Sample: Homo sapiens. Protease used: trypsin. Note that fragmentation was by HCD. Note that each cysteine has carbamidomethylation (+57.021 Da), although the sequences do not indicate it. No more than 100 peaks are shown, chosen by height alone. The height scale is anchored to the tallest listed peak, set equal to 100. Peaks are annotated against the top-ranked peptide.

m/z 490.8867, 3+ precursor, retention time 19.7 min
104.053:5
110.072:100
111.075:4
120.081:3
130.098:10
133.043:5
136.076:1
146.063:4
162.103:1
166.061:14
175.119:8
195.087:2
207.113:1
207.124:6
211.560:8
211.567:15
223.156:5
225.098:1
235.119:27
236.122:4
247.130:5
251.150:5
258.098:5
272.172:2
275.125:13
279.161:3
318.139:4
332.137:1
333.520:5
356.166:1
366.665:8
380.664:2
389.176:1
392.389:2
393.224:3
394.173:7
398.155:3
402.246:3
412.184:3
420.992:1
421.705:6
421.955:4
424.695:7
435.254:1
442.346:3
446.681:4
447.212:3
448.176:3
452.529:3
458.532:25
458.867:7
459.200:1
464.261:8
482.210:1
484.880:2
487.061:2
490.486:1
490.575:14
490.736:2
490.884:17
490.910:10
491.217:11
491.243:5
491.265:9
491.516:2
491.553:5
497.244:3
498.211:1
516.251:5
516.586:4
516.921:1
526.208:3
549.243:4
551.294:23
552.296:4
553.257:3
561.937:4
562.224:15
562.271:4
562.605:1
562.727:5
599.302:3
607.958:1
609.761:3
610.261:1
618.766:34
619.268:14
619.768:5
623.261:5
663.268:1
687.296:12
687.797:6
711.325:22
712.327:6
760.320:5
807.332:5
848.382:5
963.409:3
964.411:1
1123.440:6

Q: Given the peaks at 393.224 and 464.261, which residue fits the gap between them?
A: The residue matching the gap of 71.037 is alanine (A), residue mass 71.037.

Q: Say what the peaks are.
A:
- 175.119: y1 +R
- 393.224: y3 +AF
- 464.261: y4 +A
- 551.294: y5 +S
- 711.325: y6 +C
- 356.166: y6++
- 848.382: y7 +H
- 424.695: y7++
- 963.409: y8 +D
- 482.210: y8++
- 1123.440: y9 +C
- 562.224: y9++
- 618.766: y10++ +I
- 687.296: y11++ +H
- 458.532: y11+++
- 235.119: b2 +PH
- 623.261: b5 +ICD
- 760.320: b6 +H
- 380.664: b6++
- 609.761: y10-H2O++
- 207.124: a2
- 484.880: precursor-H2O+++
- 490.884: precursor+++
- 223.156: internal-HI-CO
- 251.150: internal-HI
- 526.208: internal-HICD
- 110.072: Imm-H
- 120.081: Imm-F
- 133.043: Imm-C(cam)
- 111.075: Imm-H isotope
- 236.122: b2 isotope
- 458.867: y11+++ isotope
- 459.200: y11+++ 2nd isotope
- 491.217: precursor+++ isotope
- 552.296: y5 isotope
- 562.727: y9++ isotope
- 610.261: y10-H2O++ isotope
- 619.268: y10++ isotope
- 619.768: y10++ 2nd isotope
- 687.797: y11++ isotope
- 712.327: y6 isotope
- 964.411: y8 isotope

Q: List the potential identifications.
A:
1) PHICDHCSAAFR (99%)